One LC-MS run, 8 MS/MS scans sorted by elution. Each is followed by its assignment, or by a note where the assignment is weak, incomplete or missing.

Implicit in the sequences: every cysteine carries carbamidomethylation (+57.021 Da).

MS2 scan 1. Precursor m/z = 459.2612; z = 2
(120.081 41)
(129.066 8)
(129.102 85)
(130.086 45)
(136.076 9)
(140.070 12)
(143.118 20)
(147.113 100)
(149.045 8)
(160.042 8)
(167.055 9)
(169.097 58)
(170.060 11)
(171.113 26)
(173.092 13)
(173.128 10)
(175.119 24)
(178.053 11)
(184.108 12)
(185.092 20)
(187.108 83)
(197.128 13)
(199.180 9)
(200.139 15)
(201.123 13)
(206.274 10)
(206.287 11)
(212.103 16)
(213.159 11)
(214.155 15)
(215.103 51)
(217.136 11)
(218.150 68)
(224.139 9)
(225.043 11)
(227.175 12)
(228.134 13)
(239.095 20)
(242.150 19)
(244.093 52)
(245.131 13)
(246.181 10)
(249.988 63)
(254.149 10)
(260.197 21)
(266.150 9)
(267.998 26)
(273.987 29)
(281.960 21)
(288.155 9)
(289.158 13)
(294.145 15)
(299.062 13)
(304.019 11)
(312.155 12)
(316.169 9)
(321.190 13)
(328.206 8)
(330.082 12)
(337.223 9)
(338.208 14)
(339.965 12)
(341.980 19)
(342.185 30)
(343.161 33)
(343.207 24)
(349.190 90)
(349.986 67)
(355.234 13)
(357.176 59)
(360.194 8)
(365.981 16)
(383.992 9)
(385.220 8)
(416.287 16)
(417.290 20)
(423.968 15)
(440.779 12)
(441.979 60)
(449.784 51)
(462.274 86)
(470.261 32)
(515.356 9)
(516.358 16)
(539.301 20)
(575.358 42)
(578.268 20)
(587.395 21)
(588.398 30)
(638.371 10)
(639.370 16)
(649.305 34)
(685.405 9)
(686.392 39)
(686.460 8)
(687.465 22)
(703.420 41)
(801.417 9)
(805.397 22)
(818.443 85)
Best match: VDQIIMAK - 99%
Molecular formula: C40H72N10O12S; Calculated monoisotopic mass: 916.5052 Da; Share of listed intensity explained: 40%; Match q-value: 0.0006; Measured neutral mass: 916.508 Da
Identified fragments: y1 at 147.113, y2 at 218.150, y3 at 349.190, y4 at 462.274, y5 at 575.358, y6 at 703.420, y7 at 818.443, b2 at 215.103, b3 at 343.161, y1-H2O at 129.102, y1-NH3 at 130.086, y2-H2O at 200.139, y2-NH3 at 201.123, y6-NH3 at 686.392, y7-NH3 at 801.417, a2 at 187.108, internal-IMA at 316.169, internal-QII at 355.234, internal-DQI at 357.176, internal-DQII at 470.261

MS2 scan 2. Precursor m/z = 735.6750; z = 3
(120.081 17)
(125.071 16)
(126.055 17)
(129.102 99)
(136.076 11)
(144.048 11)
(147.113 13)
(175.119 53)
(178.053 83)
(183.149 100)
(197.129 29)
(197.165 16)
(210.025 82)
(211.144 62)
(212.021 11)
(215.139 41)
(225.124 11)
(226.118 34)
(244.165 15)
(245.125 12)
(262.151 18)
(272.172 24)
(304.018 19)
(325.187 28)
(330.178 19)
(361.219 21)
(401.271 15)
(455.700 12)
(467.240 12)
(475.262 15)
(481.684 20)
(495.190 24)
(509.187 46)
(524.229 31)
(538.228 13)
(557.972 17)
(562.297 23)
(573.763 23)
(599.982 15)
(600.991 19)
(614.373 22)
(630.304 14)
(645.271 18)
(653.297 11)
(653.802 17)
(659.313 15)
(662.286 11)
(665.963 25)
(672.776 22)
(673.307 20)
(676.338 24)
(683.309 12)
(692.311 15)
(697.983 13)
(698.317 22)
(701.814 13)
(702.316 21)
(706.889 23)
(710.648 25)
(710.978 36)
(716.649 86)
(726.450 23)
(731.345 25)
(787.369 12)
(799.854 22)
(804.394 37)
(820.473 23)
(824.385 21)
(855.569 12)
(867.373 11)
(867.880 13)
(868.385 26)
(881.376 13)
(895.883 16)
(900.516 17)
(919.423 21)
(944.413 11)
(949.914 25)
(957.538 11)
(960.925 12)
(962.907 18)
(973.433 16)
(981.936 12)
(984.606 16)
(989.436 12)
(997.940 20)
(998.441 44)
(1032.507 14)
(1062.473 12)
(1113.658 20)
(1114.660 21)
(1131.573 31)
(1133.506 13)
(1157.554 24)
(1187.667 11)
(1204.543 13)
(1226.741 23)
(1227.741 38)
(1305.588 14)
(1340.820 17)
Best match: unknown
Measured neutral mass: 2204.003 Da

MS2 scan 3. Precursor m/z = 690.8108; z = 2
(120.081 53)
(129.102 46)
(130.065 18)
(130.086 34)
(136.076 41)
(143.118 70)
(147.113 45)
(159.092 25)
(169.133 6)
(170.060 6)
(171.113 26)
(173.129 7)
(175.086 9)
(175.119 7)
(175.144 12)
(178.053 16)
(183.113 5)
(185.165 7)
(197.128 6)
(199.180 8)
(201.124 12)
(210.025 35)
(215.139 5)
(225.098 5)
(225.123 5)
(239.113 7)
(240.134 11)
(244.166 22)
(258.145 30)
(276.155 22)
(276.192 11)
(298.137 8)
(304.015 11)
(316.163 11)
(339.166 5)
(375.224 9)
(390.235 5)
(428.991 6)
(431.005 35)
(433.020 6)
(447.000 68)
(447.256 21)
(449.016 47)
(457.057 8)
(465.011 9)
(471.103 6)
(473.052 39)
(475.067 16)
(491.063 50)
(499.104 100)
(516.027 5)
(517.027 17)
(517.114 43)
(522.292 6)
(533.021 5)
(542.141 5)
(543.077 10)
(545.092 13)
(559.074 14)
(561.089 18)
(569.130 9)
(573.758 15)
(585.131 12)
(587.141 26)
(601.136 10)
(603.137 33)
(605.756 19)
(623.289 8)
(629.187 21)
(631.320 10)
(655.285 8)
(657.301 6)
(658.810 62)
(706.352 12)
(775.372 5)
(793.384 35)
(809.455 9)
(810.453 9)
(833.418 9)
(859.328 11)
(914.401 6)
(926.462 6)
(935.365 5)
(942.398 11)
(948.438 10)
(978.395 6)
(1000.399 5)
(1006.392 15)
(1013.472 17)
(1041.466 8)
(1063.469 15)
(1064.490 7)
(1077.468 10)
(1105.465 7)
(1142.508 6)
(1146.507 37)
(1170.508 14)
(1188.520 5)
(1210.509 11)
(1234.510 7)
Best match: no reliable match
Measured neutral mass: 1379.607 Da

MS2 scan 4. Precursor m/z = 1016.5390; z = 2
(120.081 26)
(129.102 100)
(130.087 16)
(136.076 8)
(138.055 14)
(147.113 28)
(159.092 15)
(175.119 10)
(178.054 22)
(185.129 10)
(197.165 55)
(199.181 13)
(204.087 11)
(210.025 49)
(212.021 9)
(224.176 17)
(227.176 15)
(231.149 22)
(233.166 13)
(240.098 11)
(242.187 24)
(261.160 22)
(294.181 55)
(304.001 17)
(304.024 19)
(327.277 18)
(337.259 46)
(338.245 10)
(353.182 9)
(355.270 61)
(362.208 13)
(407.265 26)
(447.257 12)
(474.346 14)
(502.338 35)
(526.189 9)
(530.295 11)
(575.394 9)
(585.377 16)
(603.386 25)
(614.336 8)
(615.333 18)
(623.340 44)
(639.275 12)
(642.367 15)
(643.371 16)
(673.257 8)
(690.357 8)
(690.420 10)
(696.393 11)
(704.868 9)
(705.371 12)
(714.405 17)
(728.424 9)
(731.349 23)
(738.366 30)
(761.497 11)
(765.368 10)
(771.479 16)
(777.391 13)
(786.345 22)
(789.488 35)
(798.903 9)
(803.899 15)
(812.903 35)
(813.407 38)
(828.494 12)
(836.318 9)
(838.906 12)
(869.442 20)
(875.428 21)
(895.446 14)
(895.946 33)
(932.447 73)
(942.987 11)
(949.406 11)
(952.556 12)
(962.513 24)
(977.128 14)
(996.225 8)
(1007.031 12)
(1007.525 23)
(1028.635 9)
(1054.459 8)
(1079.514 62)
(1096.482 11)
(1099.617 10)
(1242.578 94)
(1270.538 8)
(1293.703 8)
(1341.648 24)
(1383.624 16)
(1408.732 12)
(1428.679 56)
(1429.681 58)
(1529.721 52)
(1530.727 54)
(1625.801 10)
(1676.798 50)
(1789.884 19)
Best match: KLIFTSVYFGHDSELFK as its M+1 isotope - 99%
Molecular formula: C98H143N21O26; Calculated monoisotopic mass: 2030.0513 Da; Share of listed intensity explained: 72%; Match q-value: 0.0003; Measured neutral mass: 2031.063 Da (M+1 peak)
Identified fragments: y1 at 147.113, y2 at 294.181, y3 at 407.265, y5 at 623.340, y6 at 738.366, y7 at 875.428, y8 at 932.447, y9 at 1079.514, y10 at 1242.578, y11 at 1341.648, y12 at 1428.679, y13 at 1529.721, y13^2 at 765.368, y14 at 1676.798, y14^2 at 838.906, y15 at 1789.884, y15^2 at 895.446, b2 at 242.187, b3 at 355.270, b4 at 502.338, b5 at 603.386, b6 at 690.420, b7 at 789.488, b8 at 952.556, b9 at 1099.617, b11 at 1293.703, b12 at 1408.732, b12^2 at 704.868, b14^2 at 812.903, b15^2 at 869.442, b16^2 at 942.987, y1-H2O at 129.102, y1-NH3 at 130.087, b2-H2O at 224.176, b3-H2O at 337.259, b3-NH3 at 338.245, b5-H2O at 585.377, b7-H2O at 771.479, b14-H2O^2 at 803.899, a3 at 327.277, a4 at 474.346, a5 at 575.394, a7 at 761.497, p-H2O^2 at 1007.031, p-NH3^2 at 1007.525, internal-LI-CO at 199.181, internal-LI at 227.176, internal-IF-CO at 233.166, internal-IF at 261.160, internal-IFT at 362.208, imm(F) at 120.081, imm(Y) at 136.076, b12^2 13C at 705.371, b14^2 13C at 813.407, y15^2 13C at 895.946, y12 13C at 1429.681, y13 13C at 1530.727

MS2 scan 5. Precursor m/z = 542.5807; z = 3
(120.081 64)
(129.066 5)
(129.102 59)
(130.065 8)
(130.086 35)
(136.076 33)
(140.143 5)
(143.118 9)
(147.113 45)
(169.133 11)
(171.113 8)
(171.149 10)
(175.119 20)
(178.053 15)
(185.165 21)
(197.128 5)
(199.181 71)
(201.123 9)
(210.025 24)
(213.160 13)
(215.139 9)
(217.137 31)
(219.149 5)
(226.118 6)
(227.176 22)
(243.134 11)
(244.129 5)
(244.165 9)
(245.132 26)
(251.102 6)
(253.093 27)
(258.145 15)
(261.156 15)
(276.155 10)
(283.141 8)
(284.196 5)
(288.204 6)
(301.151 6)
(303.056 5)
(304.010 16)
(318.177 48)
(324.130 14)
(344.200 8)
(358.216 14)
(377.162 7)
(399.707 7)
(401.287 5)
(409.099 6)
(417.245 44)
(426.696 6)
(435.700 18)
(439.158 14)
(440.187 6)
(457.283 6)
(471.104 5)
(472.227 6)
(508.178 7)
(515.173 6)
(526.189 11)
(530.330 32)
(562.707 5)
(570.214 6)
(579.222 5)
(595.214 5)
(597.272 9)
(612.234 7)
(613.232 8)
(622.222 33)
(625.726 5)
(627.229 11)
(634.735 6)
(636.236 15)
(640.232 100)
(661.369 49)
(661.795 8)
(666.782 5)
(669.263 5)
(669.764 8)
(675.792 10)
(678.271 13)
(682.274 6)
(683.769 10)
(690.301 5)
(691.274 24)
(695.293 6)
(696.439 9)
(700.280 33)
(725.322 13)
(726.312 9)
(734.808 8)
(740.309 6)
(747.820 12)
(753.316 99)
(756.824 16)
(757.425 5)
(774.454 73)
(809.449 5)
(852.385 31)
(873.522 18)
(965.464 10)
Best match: LLLEFTDTSYEEK with a calcium ion in place of two protons (+37.947 Da) (unlocalised) - 40%; another sequence or form - 60%
Measured neutral mass: 1624.720 Da
Identified fragments: y1 at 147.113, y2 at 276.155, y9^2 at 579.222, y11^2 at 700.280, y12^2 at 756.824, b2 at 227.176, y1-H2O at 129.102, y1-NH3 at 130.086, y2-H2O at 258.145, y9-H2O^2 at 570.214, y10-H2O^2 at 634.735, y11-H2O^2 at 691.274, y12-H2O^2 at 747.820, b7-H2O at 852.385, a2 at 199.181, imm(F) at 120.081, imm(Y) at 136.076

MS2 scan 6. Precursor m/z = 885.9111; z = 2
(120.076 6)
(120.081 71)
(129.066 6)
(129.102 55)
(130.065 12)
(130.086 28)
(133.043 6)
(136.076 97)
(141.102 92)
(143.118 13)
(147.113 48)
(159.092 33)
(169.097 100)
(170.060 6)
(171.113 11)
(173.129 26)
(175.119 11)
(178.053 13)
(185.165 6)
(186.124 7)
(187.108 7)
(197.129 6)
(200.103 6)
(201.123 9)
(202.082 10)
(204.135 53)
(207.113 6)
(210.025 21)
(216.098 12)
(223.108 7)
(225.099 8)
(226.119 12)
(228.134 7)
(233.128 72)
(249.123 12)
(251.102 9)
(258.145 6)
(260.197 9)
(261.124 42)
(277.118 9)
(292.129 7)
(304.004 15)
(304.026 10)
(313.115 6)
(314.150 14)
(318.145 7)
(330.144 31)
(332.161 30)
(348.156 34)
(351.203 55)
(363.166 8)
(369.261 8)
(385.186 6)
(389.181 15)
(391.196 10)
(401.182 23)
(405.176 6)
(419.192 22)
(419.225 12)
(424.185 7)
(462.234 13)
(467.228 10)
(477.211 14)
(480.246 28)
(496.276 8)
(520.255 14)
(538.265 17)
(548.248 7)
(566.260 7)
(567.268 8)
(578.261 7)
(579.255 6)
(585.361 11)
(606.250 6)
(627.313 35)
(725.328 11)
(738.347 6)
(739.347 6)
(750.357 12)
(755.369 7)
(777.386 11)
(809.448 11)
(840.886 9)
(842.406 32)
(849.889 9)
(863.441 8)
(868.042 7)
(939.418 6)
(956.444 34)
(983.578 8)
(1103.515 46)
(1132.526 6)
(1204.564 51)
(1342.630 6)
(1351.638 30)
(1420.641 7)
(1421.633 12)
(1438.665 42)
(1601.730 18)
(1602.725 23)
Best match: APYSFTFNSQFEFGK as its M+1 isotope - 99%
Molecular formula: C85H112N18O24; Calculated monoisotopic mass: 1768.8097 Da; Share of listed intensity explained: 75%; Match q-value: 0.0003; Measured neutral mass: 1769.808 Da (M+1 peak)
Identified fragments: y1 at 147.113, y2 at 204.135, y3 at 351.203, y4 at 480.246, y5 at 627.313, y6 at 755.369, y7 at 842.406, y8 at 956.444, y9 at 1103.515, y10 at 1204.564, y11 at 1351.638, y12 at 1438.665, y13 at 1601.730, y14^2 at 849.889, b2 at 169.097, b3 at 332.161, b4 at 419.192, b5 at 566.260, y1-H2O at 129.102, y1-NH3 at 130.086, y2-H2O at 186.124, y2-NH3 at 187.108, y4-H2O at 462.234, y6-NH3 at 738.347, y8-NH3 at 939.418, y12-H2O at 1420.641, y12-NH3 at 1421.633, y14-H2O^2 at 840.886, b3-H2O at 314.150, b4-H2O at 401.182, b5-H2O at 548.248, a2 at 141.102, a4 at 391.196, a5 at 538.265, internal-NS at 202.082, internal-SQ at 216.098, internal-YS-CO at 223.108, internal-PY-CO at 233.128, internal-FT at 249.123, internal-YS at 251.102, internal-PY at 261.124, internal-FE at 277.118, internal-PYS-H2O at 330.144, internal-PYS at 348.156, internal-TFN at 363.166, internal-QFE at 405.176, internal-FEF at 424.185, internal-FNSQ at 477.211, imm(F) at 120.081, imm(Y) at 136.076, b5 13C at 567.268, y6-NH3 13C at 739.347, y13 13C at 1602.725

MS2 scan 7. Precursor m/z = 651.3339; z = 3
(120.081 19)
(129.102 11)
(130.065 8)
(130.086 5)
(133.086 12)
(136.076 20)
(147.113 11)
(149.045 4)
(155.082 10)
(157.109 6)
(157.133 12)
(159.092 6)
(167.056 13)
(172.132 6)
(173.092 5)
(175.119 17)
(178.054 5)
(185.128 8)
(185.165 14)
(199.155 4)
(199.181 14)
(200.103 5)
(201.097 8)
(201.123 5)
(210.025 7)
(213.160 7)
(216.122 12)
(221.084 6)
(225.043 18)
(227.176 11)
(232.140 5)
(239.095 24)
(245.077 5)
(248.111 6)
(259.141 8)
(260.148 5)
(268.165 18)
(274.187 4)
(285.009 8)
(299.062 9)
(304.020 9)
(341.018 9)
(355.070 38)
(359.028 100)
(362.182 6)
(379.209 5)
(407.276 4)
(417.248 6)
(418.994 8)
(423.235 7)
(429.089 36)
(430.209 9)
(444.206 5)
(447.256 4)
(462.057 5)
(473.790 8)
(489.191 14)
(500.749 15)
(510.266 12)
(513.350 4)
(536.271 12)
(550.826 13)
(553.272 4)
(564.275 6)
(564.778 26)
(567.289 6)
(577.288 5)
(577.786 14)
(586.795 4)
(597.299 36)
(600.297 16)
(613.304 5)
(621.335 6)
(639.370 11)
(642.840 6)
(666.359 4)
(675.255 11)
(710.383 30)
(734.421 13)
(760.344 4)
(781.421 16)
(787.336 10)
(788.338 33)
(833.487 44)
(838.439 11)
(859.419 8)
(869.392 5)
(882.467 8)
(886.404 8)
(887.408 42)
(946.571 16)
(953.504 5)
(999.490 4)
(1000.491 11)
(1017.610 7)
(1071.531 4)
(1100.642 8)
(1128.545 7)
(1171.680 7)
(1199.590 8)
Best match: unknown
Measured neutral mass: 1950.980 Da

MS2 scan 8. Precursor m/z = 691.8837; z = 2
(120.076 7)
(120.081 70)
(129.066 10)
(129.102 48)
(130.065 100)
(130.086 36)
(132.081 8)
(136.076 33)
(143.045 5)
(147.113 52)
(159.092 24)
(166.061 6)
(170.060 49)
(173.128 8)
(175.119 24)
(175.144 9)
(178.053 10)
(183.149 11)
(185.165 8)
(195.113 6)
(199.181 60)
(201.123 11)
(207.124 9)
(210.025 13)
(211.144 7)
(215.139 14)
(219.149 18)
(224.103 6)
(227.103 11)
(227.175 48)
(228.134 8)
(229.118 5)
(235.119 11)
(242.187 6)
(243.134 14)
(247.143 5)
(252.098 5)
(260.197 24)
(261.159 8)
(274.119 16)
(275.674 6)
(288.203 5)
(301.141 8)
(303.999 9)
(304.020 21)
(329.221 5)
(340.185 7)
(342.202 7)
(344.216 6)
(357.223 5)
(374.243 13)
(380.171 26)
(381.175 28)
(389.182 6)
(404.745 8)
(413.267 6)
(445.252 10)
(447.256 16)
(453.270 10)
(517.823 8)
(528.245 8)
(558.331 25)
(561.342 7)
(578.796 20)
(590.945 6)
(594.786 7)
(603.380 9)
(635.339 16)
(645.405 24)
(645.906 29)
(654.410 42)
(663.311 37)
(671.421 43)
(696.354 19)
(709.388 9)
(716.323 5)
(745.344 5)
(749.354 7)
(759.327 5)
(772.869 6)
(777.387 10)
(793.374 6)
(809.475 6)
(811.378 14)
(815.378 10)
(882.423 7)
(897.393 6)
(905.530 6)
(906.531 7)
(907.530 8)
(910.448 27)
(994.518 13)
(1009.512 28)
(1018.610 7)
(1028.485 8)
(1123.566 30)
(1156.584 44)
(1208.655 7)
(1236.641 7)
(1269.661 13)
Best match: ILFVVDGLDELK and a sodium ion in place of a proton (+21.982 Da), position not fixed by the fragments - 90%
Measured neutral mass: 1381.753 Da
Identified fragments: y1 at 147.113, y2 at 260.197, y6 at 696.354, y7 at 811.378, y8 at 910.448, y9 at 1009.512, y10 at 1156.584, y10^2 at 578.796, y11 at 1269.661, y11^2 at 635.339, b2 at 227.175, b3 at 374.243, b9 at 994.518, b10 at 1123.566, b11 at 1236.641, y1-H2O at 129.102, y1-NH3 at 130.086, y2-H2O at 242.187, y7-H2O at 793.374, a2 at 199.181, a11 at 1208.655, imm(F) at 120.081

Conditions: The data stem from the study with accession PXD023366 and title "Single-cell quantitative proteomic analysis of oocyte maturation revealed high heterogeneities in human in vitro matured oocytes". The sample material stems from Homo sapiens. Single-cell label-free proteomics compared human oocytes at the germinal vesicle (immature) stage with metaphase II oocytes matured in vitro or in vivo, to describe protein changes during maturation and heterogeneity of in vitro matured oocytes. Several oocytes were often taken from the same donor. Recorded for this sample: material: oocyte (single cell); time: metaphase II; treatment: in vivo maturation. Proteins were proteolysed with trypsin. Instrument = Q Exactive HF; fragmentation = HCD.